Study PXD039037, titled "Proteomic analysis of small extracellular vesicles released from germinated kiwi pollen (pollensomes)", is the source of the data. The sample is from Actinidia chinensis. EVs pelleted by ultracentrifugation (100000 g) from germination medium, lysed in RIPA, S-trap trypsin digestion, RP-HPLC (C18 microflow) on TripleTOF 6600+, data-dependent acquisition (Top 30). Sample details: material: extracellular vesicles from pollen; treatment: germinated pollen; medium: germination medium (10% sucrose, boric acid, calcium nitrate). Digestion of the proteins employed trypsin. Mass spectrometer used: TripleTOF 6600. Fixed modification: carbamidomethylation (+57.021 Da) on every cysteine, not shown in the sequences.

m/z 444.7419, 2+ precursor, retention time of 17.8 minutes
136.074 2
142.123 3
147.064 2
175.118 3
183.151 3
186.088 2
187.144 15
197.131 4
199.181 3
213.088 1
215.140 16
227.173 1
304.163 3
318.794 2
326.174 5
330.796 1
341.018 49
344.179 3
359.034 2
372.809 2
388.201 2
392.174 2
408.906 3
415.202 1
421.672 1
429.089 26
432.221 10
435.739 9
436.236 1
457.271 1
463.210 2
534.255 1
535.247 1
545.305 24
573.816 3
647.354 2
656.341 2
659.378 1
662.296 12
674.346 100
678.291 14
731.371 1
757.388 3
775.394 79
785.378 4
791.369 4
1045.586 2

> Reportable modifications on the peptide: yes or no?
No, nothing to report.

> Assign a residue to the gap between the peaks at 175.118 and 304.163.
The two peaks differ by 129.045; this matches glutamate (E), residue mass 129.043.

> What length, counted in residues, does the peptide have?
The peptide is 7 residues long.

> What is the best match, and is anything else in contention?
- ITELQER [near certain]

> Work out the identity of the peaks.
mz,ion
175.118,y1
187.144,a2
197.131,b2-H2O
215.140,b2
304.163,y2
326.174,b3-H2O
344.179,b3
388.201,y6 2+
432.221,y3
435.739,p-H2O 2+
436.236,p-NH3 2+
457.271,b4
545.305,y4
656.341,y5-H2O
674.346,y5
757.388,y6-H2O
775.394,y6

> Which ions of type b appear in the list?
b2, b3 and b4.

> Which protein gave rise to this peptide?
Protein NETWORKED 2D like (CEY00_Acc10519, A0A2R6R663), residues 219 to 225; the same sequence is also encoded elsewhere (other genes: 1).

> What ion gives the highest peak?
The ion observed at m/z 674.346 is y5. It represents the last 5 residues (ELQER), charge 1+.

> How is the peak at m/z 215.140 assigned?
Identity of m/z 215.140: b2 - the first 2 residues (IT), charge 1+.